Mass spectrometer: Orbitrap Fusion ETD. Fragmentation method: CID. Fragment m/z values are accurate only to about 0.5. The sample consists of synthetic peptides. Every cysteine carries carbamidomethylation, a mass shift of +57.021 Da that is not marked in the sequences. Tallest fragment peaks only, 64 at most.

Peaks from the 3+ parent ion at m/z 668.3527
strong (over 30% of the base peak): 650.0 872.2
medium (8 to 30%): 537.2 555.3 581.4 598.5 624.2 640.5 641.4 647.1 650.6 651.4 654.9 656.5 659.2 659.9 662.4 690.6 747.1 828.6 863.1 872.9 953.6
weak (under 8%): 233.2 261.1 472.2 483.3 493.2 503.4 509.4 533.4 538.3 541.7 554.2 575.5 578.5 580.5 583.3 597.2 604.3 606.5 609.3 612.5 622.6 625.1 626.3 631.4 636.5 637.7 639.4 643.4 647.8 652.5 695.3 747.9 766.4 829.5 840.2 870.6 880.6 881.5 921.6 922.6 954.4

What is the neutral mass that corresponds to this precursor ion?
Using (m/z − 1.00728) × 3, the mass is 2002.036 Da.

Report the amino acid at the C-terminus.
Arginine (R)

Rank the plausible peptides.
PYSYIALIAM[Oxidation]AIAHAPER (confidence 0.99)

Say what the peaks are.
472.2 y4, 609.3 y5, 598.5 y11^2, 654.9 y12^2, 690.6 y13^2, 747.1 y14^2, 828.6 y15^2, 872.2 y16^2, 953.6 y17^2, 261.1 b2, 624.2 b5, 695.3 b6, 921.6 b8, 766.4 b14^2, 863.1 y16-H2O^2, 493.2 b4-H2O, 233.2 a2, 922.6 b8 13C

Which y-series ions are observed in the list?
y4, y5, y11, y12, y13, y14, y15, y16 and y17.

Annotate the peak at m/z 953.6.
The peak at m/z 953.6 is assigned to y17^2, which represents the last 17 residues (YSYIALIAMAIAHAPER), charge 2+.